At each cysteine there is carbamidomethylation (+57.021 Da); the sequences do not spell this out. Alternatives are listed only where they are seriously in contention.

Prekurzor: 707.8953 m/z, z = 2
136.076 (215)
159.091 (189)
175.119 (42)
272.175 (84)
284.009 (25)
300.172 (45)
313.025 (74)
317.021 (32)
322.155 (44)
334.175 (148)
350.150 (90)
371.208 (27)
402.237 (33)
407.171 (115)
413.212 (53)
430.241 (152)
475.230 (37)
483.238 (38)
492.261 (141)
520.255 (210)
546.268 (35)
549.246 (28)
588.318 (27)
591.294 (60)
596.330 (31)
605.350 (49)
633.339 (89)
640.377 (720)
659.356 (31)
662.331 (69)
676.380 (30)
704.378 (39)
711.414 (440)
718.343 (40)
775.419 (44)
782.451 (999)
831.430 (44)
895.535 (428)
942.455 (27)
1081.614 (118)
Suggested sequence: LGYWIAAPLPGTR
Match confidence: near certain
Modified residues: none | Formula: C68H103N17O16 | Monoisotopic mass: 1413.7769 Da | Bonds covered: 7 of 12 | Source protein: Protein FAM171B (FAM171B, Q6P995) | Organism: Homo sapiens | Measured neutral mass: 1413.776 Da
Fragment annotation:
y1 175.119
y4 430.241
y6 640.377
y7 711.414
y8 782.451
y9 895.535
y10 1081.614
b3 334.175
b4 520.255
b5 633.339
b6 704.378
b7 775.419
y4-NH3 413.212
a4 492.261
a6 676.380
int. WI-CO 272.175
int. WI 300.172
int. YW-CO 322.155
int. YW 350.150
int. WIA 371.208
int. GYW 407.171
Y immonium 136.076
W immonium 159.091

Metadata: Species: Homo sapiens. The experiment used HCD for fragmentation.